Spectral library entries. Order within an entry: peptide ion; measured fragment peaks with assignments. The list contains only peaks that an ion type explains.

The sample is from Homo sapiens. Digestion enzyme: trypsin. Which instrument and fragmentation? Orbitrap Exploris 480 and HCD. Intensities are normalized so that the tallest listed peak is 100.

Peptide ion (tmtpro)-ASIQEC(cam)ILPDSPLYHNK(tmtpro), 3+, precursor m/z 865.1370
[110.071,63] immonium H
[136.076,50] immonium Y
[183.149,17] int. LP-CO
[185.092,16] int. SP
[211.144,16] int. LP
[213.087,22] int. PD
[242.150,17] int. IQ
[258.109,14] int. QE
[290.081,11] int. EC(cam)
[300.119,34] int. PDS
[301.130,11] int. YH
[305.215,66] intact tag
[348.257,16] a1
[351.715,37] y3^2
[376.252,62] b1
[433.246,11] y4^2
[445.274,13] b2-H2O
[451.320,96] y1
[463.284,61] b2
[538.315,21] y6^2
[548.373,18] a3
[558.359,12] b3-H2O
[565.363,100] y2
[576.368,97] b3
[581.831,19] y7^2
[687.871,14] y9^2
[702.422,90] y3
[704.426,81] b4
[833.469,82] b5
[965.502,28] a6
[993.500,87] b6
[1075.622,23] y6
[1078.592,13] a7
[1106.584,39] b7
[1162.653,19] y7
[1219.674,33] b8
[1374.733,40] y9
Confidence: 99%